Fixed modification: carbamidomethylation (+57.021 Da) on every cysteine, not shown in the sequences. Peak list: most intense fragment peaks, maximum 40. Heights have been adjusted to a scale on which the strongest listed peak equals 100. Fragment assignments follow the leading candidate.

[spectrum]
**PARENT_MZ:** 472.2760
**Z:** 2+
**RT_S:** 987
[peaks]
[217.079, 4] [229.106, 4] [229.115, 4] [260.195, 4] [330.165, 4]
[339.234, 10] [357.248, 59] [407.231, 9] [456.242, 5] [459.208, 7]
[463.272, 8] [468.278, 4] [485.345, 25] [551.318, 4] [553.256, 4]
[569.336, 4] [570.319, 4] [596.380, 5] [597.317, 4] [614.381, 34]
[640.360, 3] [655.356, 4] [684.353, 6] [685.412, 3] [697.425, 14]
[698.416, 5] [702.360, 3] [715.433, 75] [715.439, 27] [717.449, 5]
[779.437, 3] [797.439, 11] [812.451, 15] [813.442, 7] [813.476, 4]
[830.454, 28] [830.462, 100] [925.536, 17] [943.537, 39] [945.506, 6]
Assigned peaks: 260.195 = y2 | 357.248 = y3 | 485.345 = y4 | 614.381 = y5 | 715.433 = y6 | 830.462 = y7 | 229.115 = b2 | 330.165 = b3 | 459.208 = b4 | 684.353 = b6 | 797.439 = b7 | 596.380 = y5-H2O | 697.425 = y6-H2O | 698.416 = y6-NH3 | 812.451 = y7-H2O | 813.442 = y7-NH3 | 779.437 = b7-H2O | 463.272 = precursor-H2O++ | 217.079 = int DT | 456.242 = int TEKP | 468.278 = int EKPL
Hits:
- LDTEKPLK | 99%
PTMs: none; Molecular formula: C42H74N10O14; Calculated mass: 942.5386 Da; Precursor mass error: -1.2 ppm; Matched intensity: 69%; Cleavages seen: 7 of 7; Protein's organism: Caulobacter vibrioides; Order taken from the database: none

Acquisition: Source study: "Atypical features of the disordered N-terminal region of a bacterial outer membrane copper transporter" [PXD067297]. Biological source: Caulobacter vibrioides NA1000. The sample: strain: NA1000; medium: PYE. Protease for the digest: trypsin. Acquisition was done on timsTOF Pro.